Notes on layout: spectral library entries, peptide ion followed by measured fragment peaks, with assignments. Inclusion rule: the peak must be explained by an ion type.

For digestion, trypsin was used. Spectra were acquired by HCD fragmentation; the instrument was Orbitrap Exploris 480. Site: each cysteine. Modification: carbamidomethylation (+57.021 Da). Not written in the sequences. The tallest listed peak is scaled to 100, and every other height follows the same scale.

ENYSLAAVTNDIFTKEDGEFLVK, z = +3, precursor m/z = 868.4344
mass=120.081;height=39 imm(F)
mass=129.102;height=27 y1-H2O
mass=130.086;height=13 y1-NH3
mass=136.075;height=92 imm(Y)
mass=147.112;height=34 y1
mass=173.128;height=15 int. SL-CO
mass=201.123;height=22 int. SL
mass=216.098;height=17 a2
mass=223.108;height=10 int. YS-CO
mass=226.082;height=63 b2-H2O
mass=233.092;height=19 int. YS-H2O
mass=244.093;height=100 b2
mass=246.181;height=32 y2
mass=251.102;height=11 int. YS
mass=256.165;height=11 int. LAA
mass=272.161;height=23 int. SLA
mass=331.125;height=26 int. TND
mass=343.198;height=28 int. SLAA
mass=359.264;height=10 y3
mass=389.143;height=24 b3-H2O
mass=407.153;height=22 b3
mass=430.196;height=9 int. VTND
mass=476.176;height=51 b4-H2O
mass=494.186;height=11 b4
mass=506.333;height=13 y4
mass=589.259;height=15 b5-H2O
mass=660.294;height=14 b6-H2O
mass=678.310;height=11 b6
mass=692.396;height=29 y6
mass=807.426;height=16 y7
mass=827.920;height=15 y14(2+)
mass=878.442;height=57 y15(2+)
mass=927.977;height=56 y16(2+)
mass=936.468;height=23 y8
mass=954.988;height=11 y17-NH3(2+)
mass=963.495;height=66 y17(2+)
mass=990.504;height=9 y18-NH3(2+)
mass=999.011;height=89 y18(2+)
mass=1055.555;height=24 y19(2+)
mass=1064.572;height=17 y9
mass=1099.071;height=29 y20(2+)
mass=1165.604;height=36 y10
mass=1180.600;height=13 y21(2+)
mass=1312.673;height=63 y11
mass=1425.753;height=14 y12
mass=1654.829;height=17 y14
mass=1755.880;height=21 y15
P(correct): 99%

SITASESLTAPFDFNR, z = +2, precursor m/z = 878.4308
mass=120.081;height=8 imm(F)
mass=145.097;height=5 int. TA-CO
mass=155.081;height=3 int. TA-H2O
mass=173.092;height=7 int. TA
mass=173.128;height=35 a2
mass=175.119;height=12 y1
mass=199.071;height=3 int. SE-H2O
mass=201.123;height=24 b2
mass=215.139;height=3 int. IT
mass=217.082;height=3 int. SE
mass=242.114;height=5 int. TAS-H2O
mass=260.125;height=5 int. TAS
mass=284.160;height=21 b3-H2O
mass=289.162;height=4 y2
mass=302.171;height=20 b3
mass=355.197;height=18 b4-H2O
mass=373.208;height=6 b4
mass=389.167;height=4 int. TASE
mass=436.229;height=23 y3
mass=442.228;height=9 b5-H2O
mass=551.254;height=6 y4
mass=571.272;height=9 b6-H2O
mass=589.283;height=4 b6
mass=658.304;height=6 b7-H2O
mass=698.331;height=3 y5
mass=778.352;height=8 y6-NH3
mass=795.377;height=100 y6
mass=849.392;height=3 y7-NH3
mass=866.414;height=46 y7
mass=872.432;height=3 b9-H2O
mass=967.462;height=73 y8
mass=1080.545;height=23 y9
mass=1167.578;height=44 y10
mass=1278.617;height=4 y11-H2O
mass=1296.622;height=17 y11
mass=1365.645;height=4 y12-H2O
mass=1383.651;height=33 y12
mass=1454.689;height=11 y13
mass=1537.723;height=3 y14-H2O
mass=1555.744;height=9 y14
P(correct): 99%

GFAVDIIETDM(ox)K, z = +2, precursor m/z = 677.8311
mass=120.081;height=64 imm(F)
mass=129.102;height=23 y1-H2O
mass=177.102;height=78 a2
mass=205.097;height=95 b2
mass=276.134;height=100 b3
mass=294.147;height=21 y2
mass=446.223;height=13 y4-CH4SO
mass=510.222;height=23 y4
mass=575.269;height=23 y5-CH4SO
mass=639.267;height=18 y5
mass=688.353;height=26 y6-CH4SO
mass=752.349;height=31 y6
mass=801.440;height=18 y7-CH4SO
mass=865.432;height=29 y7
mass=916.460;height=37 y8-CH4SO
mass=980.458;height=58 y8
P(correct): 99%

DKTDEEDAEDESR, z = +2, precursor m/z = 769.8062
mass=175.119;height=100 y1
mass=226.118;height=39 b2-H2O
mass=244.129;height=42 b2
mass=262.151;height=81 y2
mass=706.296;height=31 y6
mass=821.324;height=33 y7
mass=950.369;height=40 y8
mass=1079.409;height=41 y9
mass=1194.435;height=69 y10
mass=1295.481;height=84 y11
P(correct): 99%